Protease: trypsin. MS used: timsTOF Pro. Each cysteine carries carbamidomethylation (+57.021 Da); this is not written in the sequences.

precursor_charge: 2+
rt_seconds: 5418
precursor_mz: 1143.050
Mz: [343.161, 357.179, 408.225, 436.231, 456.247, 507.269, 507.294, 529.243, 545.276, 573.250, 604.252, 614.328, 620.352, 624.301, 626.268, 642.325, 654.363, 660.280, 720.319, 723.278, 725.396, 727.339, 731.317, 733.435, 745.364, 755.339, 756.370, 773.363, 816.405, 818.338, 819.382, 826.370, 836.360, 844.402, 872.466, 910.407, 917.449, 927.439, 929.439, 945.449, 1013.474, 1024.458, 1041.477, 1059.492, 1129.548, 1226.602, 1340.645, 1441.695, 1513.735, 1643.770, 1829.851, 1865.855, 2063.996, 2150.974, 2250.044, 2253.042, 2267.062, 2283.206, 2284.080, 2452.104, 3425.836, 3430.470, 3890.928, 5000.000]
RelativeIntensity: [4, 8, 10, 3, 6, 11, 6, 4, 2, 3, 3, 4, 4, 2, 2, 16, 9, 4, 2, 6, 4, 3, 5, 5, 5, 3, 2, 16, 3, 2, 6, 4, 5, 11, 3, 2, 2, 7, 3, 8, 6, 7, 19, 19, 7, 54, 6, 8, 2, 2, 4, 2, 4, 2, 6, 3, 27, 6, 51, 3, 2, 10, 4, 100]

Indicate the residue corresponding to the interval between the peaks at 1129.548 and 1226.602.
Difference 97.054, in line with proline (P) (residue mass 97.053).

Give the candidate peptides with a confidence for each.
INEVWMATNPPCFAFVNFK
How sure: 99%
Next best: none in contention

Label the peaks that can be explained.
y(3) at 408.225, y(4) at 507.294, y(5) at 654.363, y(6) at 725.396, y(7) at 872.466, y(9) at 1129.548, y(10) at 1226.602, y(11) at 1340.645, y(12) at 1441.695, y(14) at 1643.770, y(15) at 1829.851, b(3) at 357.179, b(4) at 456.247, b(5) at 642.325, b(6) at 773.363, b(7) at 844.402, b(8) at 945.449, b(9) at 1059.492, b(8)-H2O at 927.439, b(9)-H2O at 1041.477, a(5) at 614.328, a(7) at 816.405, a(8) at 917.449, int(NEV) at 343.161, int(NEVW) at 529.243, int(PPCFA) at 573.250, int(PPCFAF) at 720.319

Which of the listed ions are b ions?
b3, b4, b5, b6, b7, b8 and b9.